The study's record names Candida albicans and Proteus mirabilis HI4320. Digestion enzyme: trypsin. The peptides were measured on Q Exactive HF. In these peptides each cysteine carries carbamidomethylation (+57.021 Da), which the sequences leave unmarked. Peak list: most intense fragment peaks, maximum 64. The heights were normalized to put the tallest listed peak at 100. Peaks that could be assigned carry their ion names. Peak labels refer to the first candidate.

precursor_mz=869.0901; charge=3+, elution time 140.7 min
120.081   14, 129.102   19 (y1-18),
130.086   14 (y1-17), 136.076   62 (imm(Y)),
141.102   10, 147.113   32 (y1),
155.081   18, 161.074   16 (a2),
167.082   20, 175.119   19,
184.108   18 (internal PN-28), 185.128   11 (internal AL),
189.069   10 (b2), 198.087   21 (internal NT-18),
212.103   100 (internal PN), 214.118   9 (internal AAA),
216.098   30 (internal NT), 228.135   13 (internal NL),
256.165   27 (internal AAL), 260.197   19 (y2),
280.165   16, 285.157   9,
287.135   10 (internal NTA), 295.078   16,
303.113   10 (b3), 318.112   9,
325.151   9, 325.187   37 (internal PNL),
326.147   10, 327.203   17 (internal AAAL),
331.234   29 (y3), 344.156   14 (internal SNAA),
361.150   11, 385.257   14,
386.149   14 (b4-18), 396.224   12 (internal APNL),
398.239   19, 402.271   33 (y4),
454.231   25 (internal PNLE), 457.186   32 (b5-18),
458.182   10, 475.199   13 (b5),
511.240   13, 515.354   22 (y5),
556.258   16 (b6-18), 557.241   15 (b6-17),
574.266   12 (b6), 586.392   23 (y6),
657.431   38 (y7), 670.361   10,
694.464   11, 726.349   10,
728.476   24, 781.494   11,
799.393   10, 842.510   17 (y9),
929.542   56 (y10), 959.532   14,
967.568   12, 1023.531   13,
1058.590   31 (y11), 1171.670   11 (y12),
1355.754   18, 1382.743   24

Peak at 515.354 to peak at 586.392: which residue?
Here the gap is 71.038, a match for alanine (A) with its residue mass of 71.037.

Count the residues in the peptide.
Residue count: 27.

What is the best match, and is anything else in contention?
1. GMNTAVGDEGGYAPNLESNAAALAAIK (firm, 99%)

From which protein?
Enolase (eno, B4EUF7, Proteus mirabilis), residues 201 to 227.